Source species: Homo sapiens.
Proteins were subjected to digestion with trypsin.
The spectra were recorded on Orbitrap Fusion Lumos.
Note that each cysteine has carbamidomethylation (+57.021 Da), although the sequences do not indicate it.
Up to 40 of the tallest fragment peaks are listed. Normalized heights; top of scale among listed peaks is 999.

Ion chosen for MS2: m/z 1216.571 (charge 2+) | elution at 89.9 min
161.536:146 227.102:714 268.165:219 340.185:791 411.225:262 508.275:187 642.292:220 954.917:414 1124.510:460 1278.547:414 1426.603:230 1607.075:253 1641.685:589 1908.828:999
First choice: LAPELPAVSEFSTSETMGHSADR
Posterior probability: 90%
Modifications: none; Molecular formula: C103H162N28O38S; Intensity explained: 89%; Cleavages seen: 6 of 22; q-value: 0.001; Protein: Trifunctional enzyme subunit beta, mitochondrial (HADHB, P55084); Residues: 207-229; Precursor neutral mass: 2431.127 Da; Specificity: one end was not made by the enzyme; Stretches of unproven order: L1-A2, P3-E4, P6-V8, S9-F11, S12-M17, G18-R23
Assigned peaks:
  227.102 PE internal
  268.165 PAV internal
  340.185 PEL internal
  411.225 b_4
  508.275 PELPA internal
  642.292 y_6
  954.917 y_18++
  1124.510 y_21++
  1278.547 y_12
  1641.685 y_15
  1908.828 y_18